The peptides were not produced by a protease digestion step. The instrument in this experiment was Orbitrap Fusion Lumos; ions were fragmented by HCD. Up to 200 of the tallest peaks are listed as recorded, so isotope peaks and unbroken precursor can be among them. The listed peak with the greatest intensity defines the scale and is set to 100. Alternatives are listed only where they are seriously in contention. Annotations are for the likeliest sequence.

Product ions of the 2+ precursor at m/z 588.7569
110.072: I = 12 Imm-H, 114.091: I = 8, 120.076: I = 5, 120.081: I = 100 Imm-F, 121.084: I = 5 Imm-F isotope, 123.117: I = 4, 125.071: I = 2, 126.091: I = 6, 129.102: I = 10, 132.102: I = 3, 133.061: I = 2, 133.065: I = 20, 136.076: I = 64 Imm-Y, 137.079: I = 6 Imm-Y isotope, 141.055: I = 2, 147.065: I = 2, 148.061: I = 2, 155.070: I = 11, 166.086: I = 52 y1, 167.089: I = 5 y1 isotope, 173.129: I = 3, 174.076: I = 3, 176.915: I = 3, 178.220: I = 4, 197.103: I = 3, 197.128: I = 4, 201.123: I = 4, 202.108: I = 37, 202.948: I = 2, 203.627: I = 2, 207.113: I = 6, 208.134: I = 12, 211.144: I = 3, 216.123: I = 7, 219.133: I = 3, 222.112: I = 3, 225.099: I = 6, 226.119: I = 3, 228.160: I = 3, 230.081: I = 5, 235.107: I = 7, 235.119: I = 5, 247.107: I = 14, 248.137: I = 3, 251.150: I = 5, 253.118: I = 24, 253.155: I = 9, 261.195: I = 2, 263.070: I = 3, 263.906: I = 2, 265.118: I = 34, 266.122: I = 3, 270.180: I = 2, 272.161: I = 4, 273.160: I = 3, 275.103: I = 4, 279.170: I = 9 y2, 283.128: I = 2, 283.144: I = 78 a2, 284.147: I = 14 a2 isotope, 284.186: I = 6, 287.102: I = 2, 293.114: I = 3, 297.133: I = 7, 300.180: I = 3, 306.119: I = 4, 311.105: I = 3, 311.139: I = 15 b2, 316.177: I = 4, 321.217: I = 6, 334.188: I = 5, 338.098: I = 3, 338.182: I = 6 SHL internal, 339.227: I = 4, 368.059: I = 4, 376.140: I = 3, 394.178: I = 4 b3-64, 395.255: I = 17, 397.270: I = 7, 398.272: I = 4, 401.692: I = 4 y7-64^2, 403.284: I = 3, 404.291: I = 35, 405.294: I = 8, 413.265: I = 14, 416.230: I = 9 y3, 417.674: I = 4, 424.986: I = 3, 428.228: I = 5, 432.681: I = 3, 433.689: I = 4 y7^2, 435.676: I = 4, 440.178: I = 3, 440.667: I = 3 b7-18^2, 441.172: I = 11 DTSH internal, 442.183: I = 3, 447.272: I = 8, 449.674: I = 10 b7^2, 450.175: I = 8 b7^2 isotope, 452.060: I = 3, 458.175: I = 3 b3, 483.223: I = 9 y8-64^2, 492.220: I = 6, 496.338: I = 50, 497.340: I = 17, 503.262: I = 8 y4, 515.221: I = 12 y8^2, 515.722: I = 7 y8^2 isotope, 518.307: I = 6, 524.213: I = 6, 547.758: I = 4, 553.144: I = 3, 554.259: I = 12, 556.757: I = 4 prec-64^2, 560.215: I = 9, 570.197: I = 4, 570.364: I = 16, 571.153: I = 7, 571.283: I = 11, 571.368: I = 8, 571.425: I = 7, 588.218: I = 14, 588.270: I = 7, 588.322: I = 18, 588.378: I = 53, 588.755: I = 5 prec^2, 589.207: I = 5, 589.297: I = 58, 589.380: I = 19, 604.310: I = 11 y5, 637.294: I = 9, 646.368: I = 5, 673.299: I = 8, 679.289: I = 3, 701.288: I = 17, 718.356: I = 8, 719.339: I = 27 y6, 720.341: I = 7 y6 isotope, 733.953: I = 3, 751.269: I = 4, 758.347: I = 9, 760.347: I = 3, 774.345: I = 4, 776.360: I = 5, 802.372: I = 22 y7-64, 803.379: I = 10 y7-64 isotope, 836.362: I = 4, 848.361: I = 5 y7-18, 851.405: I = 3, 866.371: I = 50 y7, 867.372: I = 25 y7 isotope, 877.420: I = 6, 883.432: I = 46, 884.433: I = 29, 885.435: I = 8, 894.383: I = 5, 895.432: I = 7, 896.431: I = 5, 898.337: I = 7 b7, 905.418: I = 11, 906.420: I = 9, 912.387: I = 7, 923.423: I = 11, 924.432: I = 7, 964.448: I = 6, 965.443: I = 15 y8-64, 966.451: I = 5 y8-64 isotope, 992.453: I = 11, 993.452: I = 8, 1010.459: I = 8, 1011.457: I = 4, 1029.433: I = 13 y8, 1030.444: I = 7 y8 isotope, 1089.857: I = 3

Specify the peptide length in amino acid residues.
9 residues in total.

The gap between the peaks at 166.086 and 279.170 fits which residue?
Spacing 113.084 -> leucine or isoleucine (L/I), residue mass 113.084.

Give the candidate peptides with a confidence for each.
FYM(+15.99)DTSHLF 0.99

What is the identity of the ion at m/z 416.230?
The m/z 416.230 peak is y3, meaning the last 3 residues (HLF), charge 1+.

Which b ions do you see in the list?
b2, b3 and b7.

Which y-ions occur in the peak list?
y1, y2, y3, y4, y5, y6, y7 and y8.

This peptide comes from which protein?
Protein PRRC2C (PRRC2C, Q9Y520), residues 2390 to 2398.